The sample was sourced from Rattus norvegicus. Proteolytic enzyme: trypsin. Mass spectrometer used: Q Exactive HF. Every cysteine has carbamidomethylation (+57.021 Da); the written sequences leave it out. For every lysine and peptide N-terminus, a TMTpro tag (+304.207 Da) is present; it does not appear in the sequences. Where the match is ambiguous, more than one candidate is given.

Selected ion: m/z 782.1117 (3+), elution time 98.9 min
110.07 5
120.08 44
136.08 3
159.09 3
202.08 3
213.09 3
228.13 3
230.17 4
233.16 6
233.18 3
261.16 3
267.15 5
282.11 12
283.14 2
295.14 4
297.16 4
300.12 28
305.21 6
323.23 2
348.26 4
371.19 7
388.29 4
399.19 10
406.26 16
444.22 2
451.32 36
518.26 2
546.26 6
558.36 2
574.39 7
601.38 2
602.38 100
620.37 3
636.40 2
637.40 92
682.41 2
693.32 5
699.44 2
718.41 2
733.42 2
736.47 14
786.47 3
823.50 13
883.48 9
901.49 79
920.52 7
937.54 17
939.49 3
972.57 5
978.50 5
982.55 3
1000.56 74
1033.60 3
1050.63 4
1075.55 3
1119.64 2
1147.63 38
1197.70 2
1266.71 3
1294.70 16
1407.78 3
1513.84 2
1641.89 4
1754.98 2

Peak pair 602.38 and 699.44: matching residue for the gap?
The peaks are 97.06 apart, matching proline (P) with residue mass 97.05.

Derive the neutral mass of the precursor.
2343.313 Da; that is (m/z − 1.00728) times 3.

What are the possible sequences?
{"TPVPSDVFFINSVWK": "almost certain"}

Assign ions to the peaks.
y1 = 451.32; y2 = 637.40; y3 = 736.47; y4 = 823.50; y5 = 937.54; y6 = 1050.63; y7 = 1197.70; b1 = 406.26; b3 = 602.38; b4 = 699.44; b5 = 786.47; b6 = 901.49; b7 = 1000.56; b8 = 1147.63; b9 = 1294.70; b10 = 1407.78; y2-NH3 = 620.37; y5-NH3 = 920.52; y6-NH3 = 1033.60; b6-H2O = 883.48; b7-H2O = 982.55; a3 = 574.39; a7 = 972.57; a8 = 1119.64; a9 = 1266.71; int(NS) = 202.08; int(IN) = 228.13; int(FI-CO) = 233.16; int(FI) = 261.16; int(FF-CO) = 267.15; int(PSD-H2O) = 282.11; int(FF) = 295.14; int(PSD) = 300.12; int(VPSD) = 399.19; int(PSDVF) = 546.26; int(PSDVFF) = 693.32; F immonium = 120.08; W immonium = 159.09; intact tag = 305.21

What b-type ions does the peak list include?
b1, b3, b4, b5, b6, b7, b8, b9 and b10.

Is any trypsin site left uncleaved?
No missed cleavages.

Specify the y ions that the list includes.
y1, y2, y3, y4, y5, y6 and y7.